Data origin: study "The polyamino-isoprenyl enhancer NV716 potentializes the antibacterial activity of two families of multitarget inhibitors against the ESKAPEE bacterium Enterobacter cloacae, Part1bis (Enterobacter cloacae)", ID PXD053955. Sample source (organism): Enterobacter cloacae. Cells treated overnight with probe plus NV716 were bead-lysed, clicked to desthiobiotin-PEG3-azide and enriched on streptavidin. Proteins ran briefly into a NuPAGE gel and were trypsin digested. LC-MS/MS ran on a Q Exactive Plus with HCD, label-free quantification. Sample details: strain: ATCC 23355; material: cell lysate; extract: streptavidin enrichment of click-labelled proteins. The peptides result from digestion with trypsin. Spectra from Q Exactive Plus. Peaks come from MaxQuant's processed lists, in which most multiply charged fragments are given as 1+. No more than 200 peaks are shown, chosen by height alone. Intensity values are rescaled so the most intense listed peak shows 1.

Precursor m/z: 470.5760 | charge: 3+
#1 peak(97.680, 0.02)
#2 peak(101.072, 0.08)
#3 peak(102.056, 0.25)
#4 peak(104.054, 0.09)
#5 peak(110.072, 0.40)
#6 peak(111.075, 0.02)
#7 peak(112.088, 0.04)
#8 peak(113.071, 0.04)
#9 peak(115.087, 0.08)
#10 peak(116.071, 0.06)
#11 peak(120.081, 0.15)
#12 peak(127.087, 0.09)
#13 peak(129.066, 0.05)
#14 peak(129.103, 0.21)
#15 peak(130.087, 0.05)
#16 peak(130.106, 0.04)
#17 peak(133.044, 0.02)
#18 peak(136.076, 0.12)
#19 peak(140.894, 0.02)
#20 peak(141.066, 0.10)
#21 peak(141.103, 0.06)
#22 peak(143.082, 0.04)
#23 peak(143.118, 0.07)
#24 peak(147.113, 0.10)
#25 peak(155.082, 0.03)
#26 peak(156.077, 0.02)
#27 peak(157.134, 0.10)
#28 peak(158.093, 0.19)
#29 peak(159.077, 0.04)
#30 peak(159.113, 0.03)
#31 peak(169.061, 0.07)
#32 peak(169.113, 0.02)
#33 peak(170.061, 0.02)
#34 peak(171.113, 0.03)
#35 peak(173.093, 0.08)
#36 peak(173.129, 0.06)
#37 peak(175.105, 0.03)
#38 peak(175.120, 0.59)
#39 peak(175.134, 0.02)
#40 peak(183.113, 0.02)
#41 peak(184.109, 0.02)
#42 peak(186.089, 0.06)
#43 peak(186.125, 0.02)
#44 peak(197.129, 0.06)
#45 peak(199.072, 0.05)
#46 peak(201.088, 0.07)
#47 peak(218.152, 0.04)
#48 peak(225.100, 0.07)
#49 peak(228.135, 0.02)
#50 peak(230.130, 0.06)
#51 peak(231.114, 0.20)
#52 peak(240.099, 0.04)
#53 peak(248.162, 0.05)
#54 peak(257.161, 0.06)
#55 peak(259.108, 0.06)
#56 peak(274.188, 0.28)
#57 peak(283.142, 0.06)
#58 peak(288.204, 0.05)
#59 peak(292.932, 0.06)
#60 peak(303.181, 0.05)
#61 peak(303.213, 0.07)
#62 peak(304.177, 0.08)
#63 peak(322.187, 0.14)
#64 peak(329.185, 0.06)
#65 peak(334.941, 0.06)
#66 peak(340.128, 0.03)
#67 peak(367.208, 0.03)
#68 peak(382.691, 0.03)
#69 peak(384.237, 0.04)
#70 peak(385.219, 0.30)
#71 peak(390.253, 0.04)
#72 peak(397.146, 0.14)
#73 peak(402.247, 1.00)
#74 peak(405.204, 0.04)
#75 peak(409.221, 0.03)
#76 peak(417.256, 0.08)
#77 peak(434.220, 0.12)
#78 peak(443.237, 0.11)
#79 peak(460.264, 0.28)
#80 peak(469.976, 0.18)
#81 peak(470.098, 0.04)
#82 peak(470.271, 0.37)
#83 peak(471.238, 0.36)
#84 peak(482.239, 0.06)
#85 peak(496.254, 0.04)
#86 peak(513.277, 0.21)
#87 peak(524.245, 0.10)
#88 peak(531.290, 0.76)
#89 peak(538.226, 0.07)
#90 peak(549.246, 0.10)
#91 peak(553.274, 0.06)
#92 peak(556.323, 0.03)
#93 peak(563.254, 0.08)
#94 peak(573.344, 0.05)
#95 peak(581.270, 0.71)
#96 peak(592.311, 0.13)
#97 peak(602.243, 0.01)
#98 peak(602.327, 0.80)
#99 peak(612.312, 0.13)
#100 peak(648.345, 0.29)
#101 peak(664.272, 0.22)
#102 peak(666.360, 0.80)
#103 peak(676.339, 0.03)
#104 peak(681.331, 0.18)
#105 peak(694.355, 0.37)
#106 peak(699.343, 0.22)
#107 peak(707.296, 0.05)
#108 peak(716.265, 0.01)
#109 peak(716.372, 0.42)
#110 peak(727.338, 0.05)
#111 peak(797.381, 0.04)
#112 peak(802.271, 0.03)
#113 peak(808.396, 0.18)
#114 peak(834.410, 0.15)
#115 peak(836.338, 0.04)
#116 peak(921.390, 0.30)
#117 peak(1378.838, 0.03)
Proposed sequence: AIHSDGLNAEQVR [high]
Modifications: none | Chemical formula: C58H96N20O21 | Matched intensity: 58% | Bonds covered: 10 of 12 | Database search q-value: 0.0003 | Protein match: Selenium delivery protein YdfZ (ydfZ, A0AB37VGI4)
Marked peaks: 101.07 -> Q immonium, 102.06 -> E immonium, 110.07 -> H immonium, 111.08 -> H immonium M+1, 112.09 -> R-NH3 immonium, 143.12 -> GL-CO internal, 157.13 -> a2, 158.09 -> y1-NH3, 171.11 -> GL internal, 173.09 -> AE-CO internal, 175.12 -> y1, 186.09 -> NA internal, 201.09 -> AE internal, 225.10 -> HS internal, 228.14 -> LN internal, 257.16 -> y2-NH3, 274.19 -> y2, 304.18 -> b3-H2O, 322.19 -> b3, 340.13 -> HSD internal, 384.24 -> y3-H2O, 385.22 -> y3-NH3, 397.15 -> HSDG internal, 402.25 -> y3, 409.22 -> b4, 496.25 -> a5, 513.28 -> y4-H2O, 524.25 -> b5, 531.29 -> y4, 553.27 -> a6, 563.25 -> b6-H2O, 581.27 -> b6, 602.33 -> y5, 666.36 -> a7, 676.34 -> b7-H2O, 694.36 -> b7, 699.34 -> y6-NH3, 716.37 -> y6, 808.40 -> b8